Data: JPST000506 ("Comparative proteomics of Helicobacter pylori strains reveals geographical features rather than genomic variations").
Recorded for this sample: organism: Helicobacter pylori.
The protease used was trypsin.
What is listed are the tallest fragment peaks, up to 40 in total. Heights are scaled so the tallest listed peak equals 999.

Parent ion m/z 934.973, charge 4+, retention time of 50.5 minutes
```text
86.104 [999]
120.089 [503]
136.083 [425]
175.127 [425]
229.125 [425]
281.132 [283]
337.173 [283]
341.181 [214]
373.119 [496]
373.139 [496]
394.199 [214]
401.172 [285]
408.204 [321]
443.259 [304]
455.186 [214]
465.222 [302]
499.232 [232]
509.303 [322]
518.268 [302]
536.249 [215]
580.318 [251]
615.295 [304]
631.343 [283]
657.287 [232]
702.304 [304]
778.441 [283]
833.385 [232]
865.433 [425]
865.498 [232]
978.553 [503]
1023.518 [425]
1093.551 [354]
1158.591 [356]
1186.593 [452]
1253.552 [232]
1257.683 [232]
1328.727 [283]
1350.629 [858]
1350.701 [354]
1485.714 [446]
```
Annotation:
mz,ion
509.303,b5
518.268,y5
631.343,y6
778.441,y7
865.433,y8
978.553,y9
1023.518,b10
1093.551,y10
1158.591,a11
1186.593,b11
1253.552,y11
1350.629,y12
1485.714,b14
Peptide call: APALRPTQTSYVAEIGSGVEVFLPC[Carbamidomethyl]DLSFLGQASR [90%]
Monoisotopic mass: 3735.8930 Da
Matched intensity: 37%
Backbone bonds with an ion: 12 of 34
Neutral mass: 3735.863 Da